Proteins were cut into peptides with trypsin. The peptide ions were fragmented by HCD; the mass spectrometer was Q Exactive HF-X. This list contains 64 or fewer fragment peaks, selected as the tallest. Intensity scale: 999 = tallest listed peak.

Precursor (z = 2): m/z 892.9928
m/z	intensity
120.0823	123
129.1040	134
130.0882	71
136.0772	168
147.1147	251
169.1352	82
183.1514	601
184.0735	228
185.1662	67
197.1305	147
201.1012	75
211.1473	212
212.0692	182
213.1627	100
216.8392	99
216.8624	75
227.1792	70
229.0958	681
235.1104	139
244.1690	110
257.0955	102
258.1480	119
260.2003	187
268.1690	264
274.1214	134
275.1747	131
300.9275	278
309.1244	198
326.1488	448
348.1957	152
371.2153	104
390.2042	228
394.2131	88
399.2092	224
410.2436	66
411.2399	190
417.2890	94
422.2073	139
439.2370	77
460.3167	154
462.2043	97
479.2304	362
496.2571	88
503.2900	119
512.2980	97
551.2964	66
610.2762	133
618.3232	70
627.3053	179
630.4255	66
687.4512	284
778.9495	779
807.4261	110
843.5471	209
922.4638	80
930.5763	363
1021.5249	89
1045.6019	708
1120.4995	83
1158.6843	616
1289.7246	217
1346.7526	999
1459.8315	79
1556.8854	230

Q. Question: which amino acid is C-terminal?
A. Residue: lysine (K).

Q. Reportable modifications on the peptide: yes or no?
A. The answer is no.

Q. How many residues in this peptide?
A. It contains 18 residues.

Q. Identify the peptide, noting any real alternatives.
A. NNPIGMIDSGVGGLTVIK, probability 0.99

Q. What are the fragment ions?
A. y1 (147.1147); y2 (260.2003); y4 (460.3167); y6 (630.4255); y7 (687.4512); y9 (843.5471); y10 (930.5763); y11 (1045.6019); y12 (1158.6843); y13 (1289.7246); y14 (1346.7526); y15 (1459.8315); y16 (1556.8854); y16 2+ (778.9495); b2 (229.0958); b3 (326.1488); b4 (439.2370); b5 (496.2571); b6 (627.3053); y1-H2O (129.1040); y1-NH3 (130.0882); b2-NH3 (212.0692); b3-NH3 (309.1244); b4-NH3 (422.2073); b5-NH3 (479.2304); b6-NH3 (610.2762); a2 (201.1012); a4 (411.2399); internal PI-CO (183.1514); internal VI-CO (185.1662); internal PI (211.1473); internal VI (213.1627); internal PIG (268.1690); internal PIGM (399.2092); internal PIGMI (512.2980)

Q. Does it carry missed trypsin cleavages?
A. No.

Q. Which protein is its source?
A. Multifunctional fusion protein (murI, A0ABP2B836, Leuconostoc gasicomitatum), residues 4 to 21.